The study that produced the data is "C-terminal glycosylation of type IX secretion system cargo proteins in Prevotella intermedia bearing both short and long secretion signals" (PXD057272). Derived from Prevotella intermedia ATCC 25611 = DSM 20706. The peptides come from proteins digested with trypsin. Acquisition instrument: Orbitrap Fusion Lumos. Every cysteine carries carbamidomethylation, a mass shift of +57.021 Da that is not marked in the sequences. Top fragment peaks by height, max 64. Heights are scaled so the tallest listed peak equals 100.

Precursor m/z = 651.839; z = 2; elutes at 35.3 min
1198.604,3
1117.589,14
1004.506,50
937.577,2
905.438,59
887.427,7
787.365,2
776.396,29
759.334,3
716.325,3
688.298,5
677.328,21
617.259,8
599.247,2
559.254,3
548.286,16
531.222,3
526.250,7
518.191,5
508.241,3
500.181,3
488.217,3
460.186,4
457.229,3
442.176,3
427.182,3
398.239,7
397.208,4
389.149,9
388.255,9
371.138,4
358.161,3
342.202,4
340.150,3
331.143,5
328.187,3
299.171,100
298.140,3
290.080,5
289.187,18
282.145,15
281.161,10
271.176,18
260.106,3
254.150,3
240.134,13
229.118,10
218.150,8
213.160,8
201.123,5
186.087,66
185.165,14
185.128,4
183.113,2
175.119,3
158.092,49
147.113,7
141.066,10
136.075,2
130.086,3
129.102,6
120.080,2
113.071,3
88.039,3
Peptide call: NALVEVECVAAK [high]
PTMs: only the fixed ones
Chemical formula: C55H95N15O19S
Calculated monoisotopic mass: 1301.6649 Da
Explained intensity: 86%
Bonds covered: 10 of 11
Protein's organism: Prevotella intermedia
Precursor neutral mass: 1301.663 Da
Residues whose order the peaks leave open: N1-A2
Marked peaks:
y1-H2O: 129.102
y1-NH3: 130.086
y1: 147.113
a2: 158.092
int. AL: 185.128
int. LV-CO: 185.165
b2: 186.087
y2-NH3: 201.123
int. LV: 213.160
y2: 218.150
int. VE: 229.118
int. CV: 260.106
a3: 271.176
b3-H2O: 281.161
b3-NH3: 282.145
y3: 289.187
int. EC: 290.080
b3: 299.171
int. VEV: 328.187
int. CVA: 331.143
int. EVE-H2O: 340.150
int. LVE: 342.202
int. EVE: 358.161
int. VEC-H2O: 371.138
y4: 388.255
int. VEC: 389.149
b4: 398.239
int. VEVE: 457.229
int. ECVA: 460.186
int. VECV: 488.217
int. EVEC: 518.191
y5: 548.286
y6: 677.328
y7: 776.396
y8-H2O: 887.427
y8: 905.438
y9: 1004.506
y10: 1117.589